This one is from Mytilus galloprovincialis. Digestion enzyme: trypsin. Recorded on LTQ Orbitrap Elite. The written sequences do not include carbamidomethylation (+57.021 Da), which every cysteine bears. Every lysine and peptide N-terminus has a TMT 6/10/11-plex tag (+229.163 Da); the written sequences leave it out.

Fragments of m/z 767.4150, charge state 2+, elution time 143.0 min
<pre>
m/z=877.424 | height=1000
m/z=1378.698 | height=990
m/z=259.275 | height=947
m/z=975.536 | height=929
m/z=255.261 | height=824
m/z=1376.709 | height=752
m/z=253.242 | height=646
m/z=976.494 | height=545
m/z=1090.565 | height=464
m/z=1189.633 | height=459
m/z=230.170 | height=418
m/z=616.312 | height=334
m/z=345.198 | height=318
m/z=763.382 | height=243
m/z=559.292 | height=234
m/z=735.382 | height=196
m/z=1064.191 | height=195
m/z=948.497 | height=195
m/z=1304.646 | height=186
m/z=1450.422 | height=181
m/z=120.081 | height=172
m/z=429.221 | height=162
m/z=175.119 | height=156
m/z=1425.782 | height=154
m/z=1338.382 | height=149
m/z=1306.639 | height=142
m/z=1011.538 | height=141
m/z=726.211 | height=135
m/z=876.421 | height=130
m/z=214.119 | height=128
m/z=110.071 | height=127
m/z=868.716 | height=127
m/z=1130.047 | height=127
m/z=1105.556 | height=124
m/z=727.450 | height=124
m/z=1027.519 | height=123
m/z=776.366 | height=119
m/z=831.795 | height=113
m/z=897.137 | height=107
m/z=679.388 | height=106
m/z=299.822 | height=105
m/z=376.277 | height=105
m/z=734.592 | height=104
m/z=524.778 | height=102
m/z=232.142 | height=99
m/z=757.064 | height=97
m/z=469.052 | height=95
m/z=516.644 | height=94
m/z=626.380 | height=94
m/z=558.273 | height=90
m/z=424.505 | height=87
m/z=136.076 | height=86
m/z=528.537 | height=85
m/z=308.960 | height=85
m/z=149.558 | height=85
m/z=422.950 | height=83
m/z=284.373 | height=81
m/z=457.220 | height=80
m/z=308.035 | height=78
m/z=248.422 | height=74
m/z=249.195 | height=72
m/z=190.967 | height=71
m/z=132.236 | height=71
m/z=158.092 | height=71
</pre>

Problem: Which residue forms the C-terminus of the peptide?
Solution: Arginine (R)

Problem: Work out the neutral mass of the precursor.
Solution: First m/z − 1.00728, then × 2: 1532.815 Da.

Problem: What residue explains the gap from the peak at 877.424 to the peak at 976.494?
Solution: A gap of 99.070 fits valine (V), residue mass 99.068.

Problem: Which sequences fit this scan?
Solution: DVDGFNVINVGR (confidence 99%)

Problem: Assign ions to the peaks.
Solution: Imm-F (120.081), y1-NH3 (158.092), y1 (175.119), cleaved tag (230.170), y2 (232.142), b1 (345.198), b3 (559.292), b4 (616.312), a5 (735.382), b5 (763.382), b6 (877.424), a7 (948.497), y9 (975.536), b7 (976.494), y10 (1090.565), y11 (1189.633)

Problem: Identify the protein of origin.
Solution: methenyltetrahydrofolate cyclohydrolase (MGAL_10B068660, A0A8B6ES68), residues 154 to 165.

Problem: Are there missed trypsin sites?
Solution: No missed cleavages.